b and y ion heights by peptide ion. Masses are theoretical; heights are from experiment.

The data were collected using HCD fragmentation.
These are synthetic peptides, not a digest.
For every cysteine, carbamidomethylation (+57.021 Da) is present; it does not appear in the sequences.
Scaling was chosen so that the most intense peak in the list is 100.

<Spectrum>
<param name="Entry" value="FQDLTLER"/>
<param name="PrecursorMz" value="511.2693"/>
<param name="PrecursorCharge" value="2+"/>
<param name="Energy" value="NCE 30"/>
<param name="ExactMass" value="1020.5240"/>
<mass>175.119 276.134 304.162 391.161 417.246 437.735 518.293 631.377 718.377 746.404 874.463</mass>
<abundance>29 32 5 11 8 7 24 16 11 100 15</abundance>
<ion>"y1" "b2" "y2" "b3" "y3" "y7++" "y4" "y5" "b6" "y6" "y7"</ion>
</Spectrum>

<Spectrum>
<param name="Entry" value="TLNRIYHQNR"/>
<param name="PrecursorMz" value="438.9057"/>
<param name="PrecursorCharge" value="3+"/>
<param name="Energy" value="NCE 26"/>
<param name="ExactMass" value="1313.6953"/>
<mass>175.119 215.139 243.145 277.643 289.162 359.175 417.220 449.748 485.283 493.768 513.778 550.789 554.279 598.367 607.331 717.343 761.430 830.427 898.489</mass>
<abundance>4 6 3 9 4 4 29 6 6 3 3 100 20 9 31 5 13 1 1</abundance>
<ion>"y1" "b2" "b4++" "y4++" "y2" "y5++" "y3" "b7++" "b4" "y7++" "b8++" "y8++" "y4" "b5" "y9++" "y5" "b6" "y6" "b7"</ion>
</Spectrum>

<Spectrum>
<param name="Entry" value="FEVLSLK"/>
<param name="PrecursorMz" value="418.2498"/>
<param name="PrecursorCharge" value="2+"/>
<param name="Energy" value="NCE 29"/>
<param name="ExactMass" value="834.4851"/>
<mass>147.113 260.197 277.118 347.229 376.187 460.313 559.381 688.424</mass>
<abundance>17 11 47 19 7 26 100 48</abundance>
<ion>"y1" "y2" "b2" "y3" "b3" "y4" "y5" "y6"</ion>
</Spectrum>